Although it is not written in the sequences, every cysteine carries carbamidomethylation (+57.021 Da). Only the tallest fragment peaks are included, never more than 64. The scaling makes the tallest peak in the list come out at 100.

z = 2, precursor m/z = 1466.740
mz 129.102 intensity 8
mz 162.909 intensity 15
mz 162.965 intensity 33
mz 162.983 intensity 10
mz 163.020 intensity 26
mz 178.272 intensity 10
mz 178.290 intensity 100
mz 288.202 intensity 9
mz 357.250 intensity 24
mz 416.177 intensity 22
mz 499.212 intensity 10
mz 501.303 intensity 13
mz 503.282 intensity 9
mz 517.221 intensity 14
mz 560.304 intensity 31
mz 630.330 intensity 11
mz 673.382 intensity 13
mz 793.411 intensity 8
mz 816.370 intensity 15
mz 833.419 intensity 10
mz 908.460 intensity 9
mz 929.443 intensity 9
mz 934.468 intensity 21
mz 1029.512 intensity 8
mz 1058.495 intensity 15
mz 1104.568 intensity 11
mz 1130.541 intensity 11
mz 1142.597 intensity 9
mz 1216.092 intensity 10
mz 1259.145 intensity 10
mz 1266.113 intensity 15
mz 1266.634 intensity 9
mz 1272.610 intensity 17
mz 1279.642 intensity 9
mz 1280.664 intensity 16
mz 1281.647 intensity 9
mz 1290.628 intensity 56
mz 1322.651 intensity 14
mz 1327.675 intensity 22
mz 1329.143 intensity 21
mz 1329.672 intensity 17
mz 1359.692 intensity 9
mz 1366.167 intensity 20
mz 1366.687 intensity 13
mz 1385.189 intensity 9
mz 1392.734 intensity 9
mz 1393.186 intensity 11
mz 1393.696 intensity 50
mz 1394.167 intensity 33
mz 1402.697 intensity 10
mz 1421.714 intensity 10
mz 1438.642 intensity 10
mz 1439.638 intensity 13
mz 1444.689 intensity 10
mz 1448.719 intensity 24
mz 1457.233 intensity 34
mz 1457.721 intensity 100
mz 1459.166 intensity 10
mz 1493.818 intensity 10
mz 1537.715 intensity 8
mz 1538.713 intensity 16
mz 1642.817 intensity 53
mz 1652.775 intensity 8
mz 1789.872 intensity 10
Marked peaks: y4 at 503.282 | y5 at 560.304 | y6 at 673.382 | y7 at 833.419 | y8 at 934.468 | y10 at 1104.568 | y12 at 1290.628 | y23²⁺ at 1259.145 | y24²⁺ at 1327.675 | b3 at 416.177 | b4 at 517.221 | b7 at 816.370 | b8 at 929.443 | b9 at 1058.495 | b14 at 1642.817 | b20²⁺ at 1130.541 | b23²⁺ at 1272.610 | b24²⁺ at 1329.143 | y1-H2O at 129.102 | b4-H2O at 499.212 | prec-H2O²⁺ at 1457.721
Proposed peptide: MFHTLGELETVRLDGEGITCIGNLEK
Confidence in the match: probable
Also possible: none found
Modifications: only the fixed ones; Calculated monoisotopic mass: 2931.4470 Da; Matched intensity: 40%; Source protein: Leucine-rich repeat-containing protein 46 (Lrrc46, Q9DAP0); Precursor neutral mass: 2931.465 Da

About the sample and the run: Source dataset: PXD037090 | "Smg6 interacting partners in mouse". The sample derives from Mus musculus. The sample: material: chromatoid body from testis; genotype: Smg6 germ-cell conditional knockout (Ngn3-Cre); extract: DDX4 immunoprecipitation (chromatoid body isolation). Protein digestion was performed with trypsin. For these measurements the instrument was LTQ Orbitrap Elite and fragmentation was done by HCD.